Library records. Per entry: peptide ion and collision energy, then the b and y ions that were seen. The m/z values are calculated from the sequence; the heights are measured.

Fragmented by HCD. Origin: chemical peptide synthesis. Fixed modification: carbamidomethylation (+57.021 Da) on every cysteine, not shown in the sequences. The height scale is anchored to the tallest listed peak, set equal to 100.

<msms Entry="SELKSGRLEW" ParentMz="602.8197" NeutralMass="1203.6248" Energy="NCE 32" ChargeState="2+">
<moz>205.10 217.08 330.17 334.14 379.71 436.25 438.24 458.26 494.78 500.77 545.29 559.30 602.31 603.32 660.35 747.38 758.42 871.50 875.47 988.56 1000.54</moz>
<h>8 46 5 1 2 1 19 2 24 11 3 3 2 52 16 100 2 1 49 21 5</h>
<assignment>"y1" "b2" "b3" "y2" "b7(2+)" "b8(2+)" "y7(2+)" "b4" "y8(2+)" "b9(2+)" "b5" "y9(2+)" "b6" "y4" "y5" "y6" "b7" "b8" "y7" "y8" "b9"</assignment>
</msms>

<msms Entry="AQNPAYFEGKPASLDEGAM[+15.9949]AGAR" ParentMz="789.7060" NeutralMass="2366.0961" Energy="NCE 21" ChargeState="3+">
<moz>175.12 200.10 303.18 314.15 325.16 374.21 411.20 447.19 482.24 521.25 547.25 592.29 631.30 645.30 649.31 681.33 695.34 723.85 737.87 778.35 788.38 792.37 795.38 861.91 893.38 943.44 978.96 1006.46 1027.49 1084.51 1106.53 1261.58</moz>
<h>1 53 2 39 2 2 2 2 7 3 2 4 12 11 9 2 2 12 2 15 12 4 2 33 8 26 6 2 100 58 2 6</h>
<assignment>"y1" "b2" "y3" "b3" "y7(2+)" "y4" "b4" "y9(2+)" "b5" "y5" "y11(2+)" "y6" "y13(2+)" "b6" "y7" "b13(2+)" "y14(2+)" "y15(2+)" "b14(2+)" "y8" "y16(2+)" "b7" "b15(2+)" "y17(2+)" "y9" "y18(2+)" "y19(2+)" "y10" "y20(2+)" "y21(2+)" "b10" "y13"</assignment>
</msms>

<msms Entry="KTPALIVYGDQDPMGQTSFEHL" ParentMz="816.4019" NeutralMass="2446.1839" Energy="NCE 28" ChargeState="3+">
<moz>132.10 230.15 269.16 362.24 398.20 511.32 545.27 573.77 624.41 631.28 632.30 699.87 723.48 733.35 765.39 793.90 861.41 862.86 886.54 912.40 918.43 943.56 1049.47 1058.59 1146.52 1186.65 1261.55 1301.67</moz>
<h>3 11 26 6 7 14 11 100 34 15 20 9 41 28 4 4 9 12 17 4 64 6 17 11 69 5 10 26</h>
<assignment>"y1" "b2" "y2" "b7(2+)" "y3" "b5" "y4" "y10(2+)" "b6" "y11(2+)" "y5" "b13(2+)" "b7" "y6" "b14(2+)" "b15(2+)" "y7" "y15(2+)" "b8" "y16(2+)" "y8" "b9" "y9" "b10" "y10" "b11" "y11" "b12"</assignment>
</msms>

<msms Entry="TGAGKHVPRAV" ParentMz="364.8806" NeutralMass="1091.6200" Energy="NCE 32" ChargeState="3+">
<moz>118.09 159.08 221.64 326.18 339.71 345.22 403.75 415.23 432.26 442.28 467.78 496.29 541.35 552.29 678.40 806.50 863.52</moz>
<h>1 11 2 2 16 3 1 2 5 100 8 17 40 2 48 2 3</h>
<assignment>"y1" "b2" "y4(2+)" "b7(2+)" "y6(2+)" "y3" "y7(2+)" "b5" "y8(2+)" "y4" "y9(2+)" "y10(2+)" "y5" "b6" "y6" "y7" "y8"</assignment>
</msms>

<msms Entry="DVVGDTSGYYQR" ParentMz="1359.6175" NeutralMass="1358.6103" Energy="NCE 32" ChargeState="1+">
<moz>175.12 303.18 466.24 587.27 629.30 686.33 731.32 874.41 894.38 1244.59</moz>
<h>14 5 4 3 6 4 5 100 4 33</h>
<assignment>"y1" "y2" "y3" "b6" "y4" "y5" "b8" "y7" "b9" "y11"</assignment>
</msms>

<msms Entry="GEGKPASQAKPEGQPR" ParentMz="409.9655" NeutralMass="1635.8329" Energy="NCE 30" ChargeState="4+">
<moz>175.12 187.07 235.12 272.17 342.18 422.56 441.74 457.25 505.77 540.28 549.29 584.81 586.29 633.33 683.34 683.35 811.44</moz>
<h>10 16 5 16 17 28 7 8 6 6 19 18 5 100 74 74 6</h>
<assignment>"y1" "b2" "b5(2+)" "y2" "y6(2+)" "y12(3+)" "y8(2+)" "y4" "y9(2+)" "b6" "y10(2+)" "y11(2+)" "y5" "y12(2+)" "b14(2+)" "y6" "y7"</assignment>
</msms>

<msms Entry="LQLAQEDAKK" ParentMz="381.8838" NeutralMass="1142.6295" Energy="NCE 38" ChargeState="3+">
<moz>147.11 242.15 275.21 346.24 461.27 590.31 789.41</moz>
<h>100 83 52 26 30 36 29</h>
<assignment>"y1" "b2" "y2" "y3" "y4" "y5" "y7"</assignment>
</msms>

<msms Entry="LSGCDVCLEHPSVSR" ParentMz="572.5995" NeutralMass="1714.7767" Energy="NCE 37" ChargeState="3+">
<moz>175.12 201.12 258.14 262.15 273.16 341.69 361.22 406.21 448.25 462.75 542.76 545.30 592.30 632.27 649.81 682.36 729.83 758.34 792.30 801.85 811.41 924.49 1084.52 1183.59 1298.62</moz>
<h>8 13 1 7 3 6 3 1 8 3 22 100 11 1 10 50 4 5 1 6 32 24 40 7 8</h>
<assignment>"y1" "b2" "b3" "y2" "y5(2+)" "y6(2+)" "y3" "y7(2+)" "y4" "y8(2+)" "y9(2+)" "y5" "y10(2+)" "b6" "y11(2+)" "y6" "y12(2+)" "y13(2+)" "b7" "y14(2+)" "y7" "y8" "y9" "y10" "y11"</assignment>
</msms>

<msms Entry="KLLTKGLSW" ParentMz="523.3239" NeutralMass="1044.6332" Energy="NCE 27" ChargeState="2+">
<moz>205.10 242.19 292.13 355.27 421.28 456.32 462.23 584.41 590.33 641.43 691.38 754.52 804.46 841.55 917.55</moz>
<h>26 15 31 11 9 5 2 7 11 3 33 22 100 22 65</h>
<assignment>"y1" "b2" "y2" "b3" "b8(2+)" "b4" "y4" "b5" "y5" "b6" "y6" "b7" "y7" "b8" "y8"</assignment>
</msms>

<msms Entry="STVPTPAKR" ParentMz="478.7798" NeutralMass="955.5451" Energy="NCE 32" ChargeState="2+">
<moz>175.12 189.09 236.16 286.68 335.21 384.74 471.30 572.35 669.40 768.47</moz>
<h>9 12 3 2 16 5 29 7 100 7</h>
<assignment>"y1" "b2" "y4(2+)" "y5(2+)" "y6(2+)" "y7(2+)" "y4" "y5" "y6" "y7"</assignment>
</msms>